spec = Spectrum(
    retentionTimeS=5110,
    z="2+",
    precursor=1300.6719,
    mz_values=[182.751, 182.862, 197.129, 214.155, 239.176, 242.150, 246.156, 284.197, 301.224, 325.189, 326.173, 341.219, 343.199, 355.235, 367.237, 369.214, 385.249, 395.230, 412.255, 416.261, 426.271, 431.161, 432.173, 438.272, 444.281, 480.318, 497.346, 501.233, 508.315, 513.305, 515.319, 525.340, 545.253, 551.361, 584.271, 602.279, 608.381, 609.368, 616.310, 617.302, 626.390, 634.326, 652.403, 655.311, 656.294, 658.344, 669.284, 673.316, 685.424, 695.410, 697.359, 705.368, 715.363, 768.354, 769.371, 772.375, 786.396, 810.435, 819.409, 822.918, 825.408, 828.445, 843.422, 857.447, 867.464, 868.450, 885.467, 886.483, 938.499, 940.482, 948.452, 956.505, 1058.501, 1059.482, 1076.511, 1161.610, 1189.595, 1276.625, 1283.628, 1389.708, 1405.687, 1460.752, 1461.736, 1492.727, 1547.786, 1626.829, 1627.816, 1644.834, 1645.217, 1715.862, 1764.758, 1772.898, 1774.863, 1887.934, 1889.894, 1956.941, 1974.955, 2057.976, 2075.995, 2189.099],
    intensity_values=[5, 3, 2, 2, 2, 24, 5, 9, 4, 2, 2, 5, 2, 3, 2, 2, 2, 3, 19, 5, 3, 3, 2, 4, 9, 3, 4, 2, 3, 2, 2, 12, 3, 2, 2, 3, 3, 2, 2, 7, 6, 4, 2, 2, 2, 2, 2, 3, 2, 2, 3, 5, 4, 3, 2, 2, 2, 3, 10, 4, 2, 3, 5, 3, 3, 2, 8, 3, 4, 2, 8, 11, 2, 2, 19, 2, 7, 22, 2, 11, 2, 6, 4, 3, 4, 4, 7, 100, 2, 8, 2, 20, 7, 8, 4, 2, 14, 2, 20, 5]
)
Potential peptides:
1. AVLQITSDGAPSALSIQENAW(diox)GLAR [high, 90%]
Elemental formula: C112H182N32O39 | Precursor error: +1.9 ppm | Explained intensity: 78% | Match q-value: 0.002 | Protein match: Fructose-bisphosphate aldolase (FBA1, D7FNZ9) | Protein positions: 184-208 | Protein's organism: Ectocarpus siliculosus | Order not fixed by the main ion series: A1-L3, G22-L23, A24-R25
Ion assignments: 214.16 (int(LQ-CO)), 242.15 (int(LQ)), 246.16 (y2), 284.20 (b3), 325.19 (int(QIT-H2O)), 341.22 (int(VLQ)), 343.20 (int(QIT)), 355.24 (int(LQI)), 369.21 (int(PSAL)), 395.23 (b4-NH3), 412.26 (b4), 416.26 (y4), 497.35 (a5), 508.32 (b5-NH3), 525.34 (b5), 608.38 (b6-H2O), 609.37 (b6-NH3), 617.30 (y5-NH3), 626.39 (b6), 634.33 (y5), 695.41 (b7-H2O), 705.37 (y6), 810.44 (b8-H2O), 819.41 (y7), 822.92 (y15++), 828.45 (b8), 867.46 (b9-H2O), 868.45 (b9-NH3), 885.47 (b9), 938.50 (b10-H2O), 948.45 (y8), 956.51 (b10), 1058.50 (y9-H2O), 1059.48 (y9-NH3), 1076.51 (y9), 1189.60 (y10), 1276.63 (y11), 1389.71 (y12), 1460.75 (y13), 1547.79 (y14), 1626.83 (y15-H2O), 1627.82 (y15-NH3), 1644.83 (y15), 1715.86 (y16), 1772.90 (y17), 1887.93 (y18), 1956.94 (y19-H2O), 1974.96 (y19), 2057.98 (y20-H2O), 2076.00 (y20), 2189.10 (y21)

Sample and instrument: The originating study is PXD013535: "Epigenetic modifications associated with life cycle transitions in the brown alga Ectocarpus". The biological material was derived from Ectocarpus siliculosus. Conditions of this sample: strain: Ec32; material: histones from isolated nuclei; extract: acid-extracted histones, SDS-PAGE gel band, protease digest. The digestion used trypsin. Which instrument and fragmentation? Q Exactive HF-X and HCD.